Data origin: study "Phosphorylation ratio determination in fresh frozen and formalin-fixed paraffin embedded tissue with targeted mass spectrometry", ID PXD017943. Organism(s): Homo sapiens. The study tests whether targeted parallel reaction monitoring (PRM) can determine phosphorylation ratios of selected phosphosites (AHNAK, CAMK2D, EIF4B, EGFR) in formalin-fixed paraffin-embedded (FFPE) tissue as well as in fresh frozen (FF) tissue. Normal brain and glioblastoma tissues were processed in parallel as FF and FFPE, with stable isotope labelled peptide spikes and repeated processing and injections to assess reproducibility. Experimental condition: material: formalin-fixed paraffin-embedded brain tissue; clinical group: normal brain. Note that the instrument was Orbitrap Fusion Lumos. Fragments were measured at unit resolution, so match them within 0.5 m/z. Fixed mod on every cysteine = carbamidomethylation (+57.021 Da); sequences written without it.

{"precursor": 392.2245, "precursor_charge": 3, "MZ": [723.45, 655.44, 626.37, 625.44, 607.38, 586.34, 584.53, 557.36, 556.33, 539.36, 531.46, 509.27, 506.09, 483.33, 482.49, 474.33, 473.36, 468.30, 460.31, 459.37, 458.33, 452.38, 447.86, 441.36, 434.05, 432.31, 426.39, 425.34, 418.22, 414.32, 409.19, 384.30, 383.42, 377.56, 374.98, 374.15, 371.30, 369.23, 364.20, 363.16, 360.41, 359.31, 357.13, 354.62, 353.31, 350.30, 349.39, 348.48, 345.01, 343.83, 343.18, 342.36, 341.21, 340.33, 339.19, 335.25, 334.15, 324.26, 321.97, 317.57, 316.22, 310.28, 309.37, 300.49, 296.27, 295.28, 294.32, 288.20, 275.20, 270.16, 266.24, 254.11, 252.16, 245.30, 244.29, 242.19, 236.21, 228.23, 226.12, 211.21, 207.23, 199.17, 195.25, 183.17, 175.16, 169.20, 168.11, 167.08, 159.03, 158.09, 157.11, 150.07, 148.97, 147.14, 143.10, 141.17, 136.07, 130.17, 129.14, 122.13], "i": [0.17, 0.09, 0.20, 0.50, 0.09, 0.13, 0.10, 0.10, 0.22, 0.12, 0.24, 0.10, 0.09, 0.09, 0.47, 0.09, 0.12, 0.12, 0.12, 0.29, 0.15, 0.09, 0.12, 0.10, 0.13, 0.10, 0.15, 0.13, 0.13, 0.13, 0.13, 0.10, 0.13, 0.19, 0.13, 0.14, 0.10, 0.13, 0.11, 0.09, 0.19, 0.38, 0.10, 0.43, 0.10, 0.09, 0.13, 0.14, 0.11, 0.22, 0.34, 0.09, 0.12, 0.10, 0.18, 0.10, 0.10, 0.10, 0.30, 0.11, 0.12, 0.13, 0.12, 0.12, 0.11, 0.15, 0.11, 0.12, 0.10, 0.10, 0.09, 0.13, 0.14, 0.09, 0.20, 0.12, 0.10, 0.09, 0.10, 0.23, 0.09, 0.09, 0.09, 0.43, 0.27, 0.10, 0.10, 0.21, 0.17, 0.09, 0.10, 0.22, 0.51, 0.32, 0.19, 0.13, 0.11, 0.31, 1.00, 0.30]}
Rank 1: IPLKPS[Phospho]PSKK (80%); IPLKPSPS[Phospho]KK (20%)
Too few site-determining ions to place the modification firmly.
Peak labels (best match): y1 = 147.14, y4 = 459.37, y6 = 723.45, y7^2 = 426.39, y9^3 = 354.62, b2 = 211.21, b3 = 324.26, b4 = 452.38, y1-H2O = 129.14, a2 = 183.17, y2 or b5^2 = 275.20, y9-H3PO4^2 or y8^2 = 482.49, y9^2 or b5-H2O = 531.46, y4+i = 460.31